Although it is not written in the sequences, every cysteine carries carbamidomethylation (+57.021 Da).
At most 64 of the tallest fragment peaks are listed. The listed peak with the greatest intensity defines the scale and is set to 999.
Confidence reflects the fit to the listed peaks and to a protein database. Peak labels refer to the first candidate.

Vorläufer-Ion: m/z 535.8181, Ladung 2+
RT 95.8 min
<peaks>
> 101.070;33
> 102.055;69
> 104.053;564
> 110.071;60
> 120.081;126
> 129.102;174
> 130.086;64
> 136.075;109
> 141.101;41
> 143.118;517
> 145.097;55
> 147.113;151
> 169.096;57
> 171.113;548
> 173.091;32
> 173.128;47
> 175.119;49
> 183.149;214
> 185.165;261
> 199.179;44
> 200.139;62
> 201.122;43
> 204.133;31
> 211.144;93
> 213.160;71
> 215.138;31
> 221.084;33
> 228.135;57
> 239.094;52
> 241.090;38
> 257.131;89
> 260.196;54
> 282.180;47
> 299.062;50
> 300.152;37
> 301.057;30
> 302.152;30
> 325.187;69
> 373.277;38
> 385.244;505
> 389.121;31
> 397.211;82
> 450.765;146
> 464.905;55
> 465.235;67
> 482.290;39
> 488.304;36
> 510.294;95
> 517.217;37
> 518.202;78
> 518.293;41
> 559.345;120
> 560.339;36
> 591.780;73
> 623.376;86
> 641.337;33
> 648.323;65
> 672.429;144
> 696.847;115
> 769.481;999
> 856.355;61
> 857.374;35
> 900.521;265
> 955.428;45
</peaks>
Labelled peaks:
y1 +K: 147.113
y2 +L: 260.196
y3 +L: 373.277
y4 +D: 488.304
y5 +A: 559.345
y6 +L: 672.429
y7 +P: 769.481
y7 2+: 385.244
y8 +M: 900.521
y8 2+: 450.765
b2 +AV: 171.113
b3 +M: 302.152
y1-H2O: 129.102
y1-NH3: 130.086
a2: 143.118
PL-CO internal: 183.149
PL internal: 211.144
PLA internal: 282.180
PLAD internal: 397.211
PLADL internal: 510.294
PLADLL internal: 623.376
imm M: 104.053
Interpretation: AVMPLADLLK, 0.75 / AVMPLADLIK, 0.25
Precursor neutral mass: 1069.622 Da

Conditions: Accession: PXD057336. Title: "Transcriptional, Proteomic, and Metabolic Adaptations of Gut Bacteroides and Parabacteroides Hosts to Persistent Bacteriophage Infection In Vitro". Digestion enzyme: trypsin. Fragmentation was carried out by HCD, with Orbitrap Exploris 480 as the instrument.